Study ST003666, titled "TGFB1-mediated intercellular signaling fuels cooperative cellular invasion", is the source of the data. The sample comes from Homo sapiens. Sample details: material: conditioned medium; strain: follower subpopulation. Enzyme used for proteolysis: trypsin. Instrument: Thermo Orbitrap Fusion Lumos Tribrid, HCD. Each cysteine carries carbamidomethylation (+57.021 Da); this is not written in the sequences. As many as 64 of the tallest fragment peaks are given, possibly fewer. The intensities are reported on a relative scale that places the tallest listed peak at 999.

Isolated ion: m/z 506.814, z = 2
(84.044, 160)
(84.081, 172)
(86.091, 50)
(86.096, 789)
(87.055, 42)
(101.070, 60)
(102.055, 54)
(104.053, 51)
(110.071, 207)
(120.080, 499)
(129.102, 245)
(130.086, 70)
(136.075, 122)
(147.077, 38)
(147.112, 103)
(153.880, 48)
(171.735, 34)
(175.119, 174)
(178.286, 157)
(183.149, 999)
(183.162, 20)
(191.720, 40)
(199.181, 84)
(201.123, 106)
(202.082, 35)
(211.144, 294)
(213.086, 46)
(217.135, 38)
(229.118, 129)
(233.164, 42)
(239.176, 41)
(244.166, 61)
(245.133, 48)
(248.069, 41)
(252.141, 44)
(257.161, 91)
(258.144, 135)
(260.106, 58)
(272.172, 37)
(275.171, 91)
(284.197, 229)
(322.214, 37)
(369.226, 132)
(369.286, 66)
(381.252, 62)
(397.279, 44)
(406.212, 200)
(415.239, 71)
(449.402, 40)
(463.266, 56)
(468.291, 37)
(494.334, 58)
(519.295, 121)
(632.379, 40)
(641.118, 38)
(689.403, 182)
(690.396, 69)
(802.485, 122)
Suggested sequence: PIIGILMQK
Probability correct: 99%
Other possibilities: none close
Modified residues: none
Formula: C47H85N11O11S
Calculated monoisotopic mass: 1011.6151 Da
Matched intensity: 63%
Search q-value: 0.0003
Taxon: Homo sapiens
Precursor neutral mass: 1011.613 Da
Residues whose order the peaks leave open: P1-I2
Fragment annotation: 183.149 a2, 86.096 imm. L/I, 211.144 b2, 129.102 y1-H2O, 284.197 int(IIG), 406.212 y3, 689.403 y6, 84.081 imm. K-NH3, 84.044 imm. Q-NH3, 258.144 y2-NH3, 802.485 y7, 519.295 y4, 147.112 y1, 275.171 y2, 257.161 y2-H2O, 415.239 int(GILM), 130.086 y1-NH3, 381.252 b4, 101.070 imm. Q, 260.106 int(MQ), 494.334 b5, 104.053 imm. M, 245.133 int(LM), 397.279 int(IIGI), 632.379 y5, 217.135 int(LM-CO)